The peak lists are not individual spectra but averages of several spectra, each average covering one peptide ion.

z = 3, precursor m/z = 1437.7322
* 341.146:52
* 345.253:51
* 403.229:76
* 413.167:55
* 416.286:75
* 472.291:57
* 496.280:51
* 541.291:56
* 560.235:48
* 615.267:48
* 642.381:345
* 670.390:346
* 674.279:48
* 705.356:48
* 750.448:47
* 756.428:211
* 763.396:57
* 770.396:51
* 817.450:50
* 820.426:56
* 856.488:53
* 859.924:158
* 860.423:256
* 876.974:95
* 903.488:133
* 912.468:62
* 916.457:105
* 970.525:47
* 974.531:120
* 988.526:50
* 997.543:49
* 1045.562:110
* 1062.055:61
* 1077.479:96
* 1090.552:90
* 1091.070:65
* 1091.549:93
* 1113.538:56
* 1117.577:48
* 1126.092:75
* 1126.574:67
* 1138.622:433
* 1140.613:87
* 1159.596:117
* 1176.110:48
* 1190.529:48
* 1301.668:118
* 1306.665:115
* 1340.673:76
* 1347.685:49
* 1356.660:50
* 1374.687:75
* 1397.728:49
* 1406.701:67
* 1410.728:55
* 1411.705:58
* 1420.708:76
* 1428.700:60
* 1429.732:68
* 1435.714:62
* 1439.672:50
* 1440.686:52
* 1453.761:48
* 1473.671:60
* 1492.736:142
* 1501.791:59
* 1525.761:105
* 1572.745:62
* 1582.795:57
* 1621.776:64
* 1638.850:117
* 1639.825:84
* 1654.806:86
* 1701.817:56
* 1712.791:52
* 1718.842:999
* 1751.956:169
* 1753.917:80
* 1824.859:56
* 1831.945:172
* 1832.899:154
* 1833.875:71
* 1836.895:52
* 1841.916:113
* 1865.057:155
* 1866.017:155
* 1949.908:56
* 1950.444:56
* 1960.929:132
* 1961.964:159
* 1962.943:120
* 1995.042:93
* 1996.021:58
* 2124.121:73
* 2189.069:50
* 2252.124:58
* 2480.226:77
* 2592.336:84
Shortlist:
1) VSILGGGLAGWQ(+0.98)RDDLLLEEGAVELPEGEFNAAFNPEAVVK, probability 0.98
Modified residues: deamidation on Q12 | Elemental formula: C194H300N48O63 | Theoretical neutral mass: 4310.1747 Da | Matched intensity: 54% | Bond coverage: 25 of 40 | Protein: 3-mercaptopyruvate sulfurtransferase (sseA, P31142) | Position in protein: 116-156 | Residues the ladder does not order: V1-L4, G5-Q12, R13-D14, D15-L16, P36-E37, V39-K41
What each peak is: internal NPE 341.146 | y(3) 345.253 | internal PEGE 413.167 | y(4) 416.286 | internal PEAVV 496.280 | internal PEGEF 560.235 | y(6) 642.381 | internal PEGEFN 674.279 | b(9)-H2O 750.448 | y(7) 756.428 | b(16) 2+ 820.426 | y(16) 2+ 859.924 | y(16) 2+ iso1 860.423 | b(17) 2+ 876.974 | y(8) 903.488 | y(17) 2+ 916.457 | y(9) 974.531 | y(10) 1045.562 | b(21) 2+ 1091.070 | b(22)-H2O 2+ 1117.577 | b(22) 2+ 1126.574 | b(12) 1140.613 | y(11) 1159.596 | b(23) 2+ 1176.110 | y(12) 1306.665 | b(14) 1411.705 | b(28)-H2O 2+ 1429.732 | y(13) 1435.714 | y(14) 1492.736 | y(15) 1621.776 | b(16) 1639.825 | y(16)-NH3 1701.817 | y(16) 1718.842 | y(17) 1831.945 | b(18) 1866.017 | y(37) 2+ 1949.908 | y(18) 1960.929 | y(18) iso1 1961.964 | y(18) iso2 1962.943 | b(19) 1995.042 | b(19) iso1 1996.021 | b(20) 2124.121 | b(22) 2252.124 | b(24) 2480.226

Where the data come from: The origin of the sample is Escherichia coli. For these spectra the fragmentation method was HCD.